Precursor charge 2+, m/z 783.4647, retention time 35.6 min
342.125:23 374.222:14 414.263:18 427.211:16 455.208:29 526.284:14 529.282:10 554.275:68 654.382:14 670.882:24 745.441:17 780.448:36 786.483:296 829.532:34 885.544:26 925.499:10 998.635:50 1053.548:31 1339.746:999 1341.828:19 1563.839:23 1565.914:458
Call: IIPEDLVPFKPLGK (prob. 90%)
Modified residues: none
Matched intensity: 90%
Bond coverage: 5 of 13
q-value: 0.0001
From protein: Catalase (PDIGIT_LOCUS8068, A0A9W4UIM9)
Residues: 342-355
Protein's organism: Periconia digitata
Residues whose order the peaks leave open: P3-D5, P8-K10, P11-K14
Assignments:
* 1339.746 = y12
* 1565.914 = precursor
* 786.483 = y7
* 554.275 = PEDLV internal
* 998.635 = y9
* 780.448 = b7
* 455.208 = IPED internal
* 885.544 = y8
* 342.125 = PED internal
* 414.263 = y4

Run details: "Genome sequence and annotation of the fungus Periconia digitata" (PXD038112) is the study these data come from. The specimen is from Periconia digitata. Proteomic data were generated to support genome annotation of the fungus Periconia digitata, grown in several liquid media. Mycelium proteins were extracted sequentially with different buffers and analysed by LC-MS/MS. Sample conditions: strain: Y3 (CNCM I-4278); material: mycelium. Protease for the digest: trypsin. The data come from timsTOF Pro.